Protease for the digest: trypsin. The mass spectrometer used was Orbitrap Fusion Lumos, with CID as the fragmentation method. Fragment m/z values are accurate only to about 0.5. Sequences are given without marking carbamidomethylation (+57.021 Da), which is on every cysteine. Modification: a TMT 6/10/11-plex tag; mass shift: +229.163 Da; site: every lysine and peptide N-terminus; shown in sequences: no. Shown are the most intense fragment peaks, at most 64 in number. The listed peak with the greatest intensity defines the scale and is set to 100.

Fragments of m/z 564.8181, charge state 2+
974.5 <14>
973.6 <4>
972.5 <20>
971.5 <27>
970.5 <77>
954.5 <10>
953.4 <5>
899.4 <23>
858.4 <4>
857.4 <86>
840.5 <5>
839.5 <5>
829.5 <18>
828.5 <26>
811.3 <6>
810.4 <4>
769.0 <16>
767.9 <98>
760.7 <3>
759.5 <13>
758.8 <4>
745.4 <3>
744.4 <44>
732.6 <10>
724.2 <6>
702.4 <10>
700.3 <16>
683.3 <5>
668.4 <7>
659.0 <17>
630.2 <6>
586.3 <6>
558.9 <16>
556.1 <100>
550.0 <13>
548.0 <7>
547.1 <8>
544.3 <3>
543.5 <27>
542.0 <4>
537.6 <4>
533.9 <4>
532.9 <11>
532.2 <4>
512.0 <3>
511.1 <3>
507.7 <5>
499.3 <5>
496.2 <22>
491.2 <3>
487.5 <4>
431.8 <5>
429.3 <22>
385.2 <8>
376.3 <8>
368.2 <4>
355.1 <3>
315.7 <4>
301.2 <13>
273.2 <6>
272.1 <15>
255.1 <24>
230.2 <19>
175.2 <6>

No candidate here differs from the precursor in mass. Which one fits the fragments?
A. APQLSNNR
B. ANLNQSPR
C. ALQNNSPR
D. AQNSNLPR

Choice D (AQNSNLPR). Ion matches (b and y): 5 for A, 7 for B, 7 for C and 14 for D.

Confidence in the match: 0.99
Fragment ions: 175.2 y1 | 255.1 y2-NH3 | 272.1 y2 | 301.2 b1 | 368.2 y3-NH3 | 385.2 y3 | 429.3 b2 | 499.3 y4 | 556.1 prec-H2O++ | 586.3 y5 | 630.2 b4 | 683.3 y6-NH3 | 700.3 y6 | 744.4 b5 | 745.4 b5 M+1 | 810.4 y7-H2O | 828.5 y7 | 829.5 y7 M+1 | 839.5 b6-H2O | 840.5 b6-NH3 | 857.4 b6 | 858.4 b6 M+1 | 954.5 b7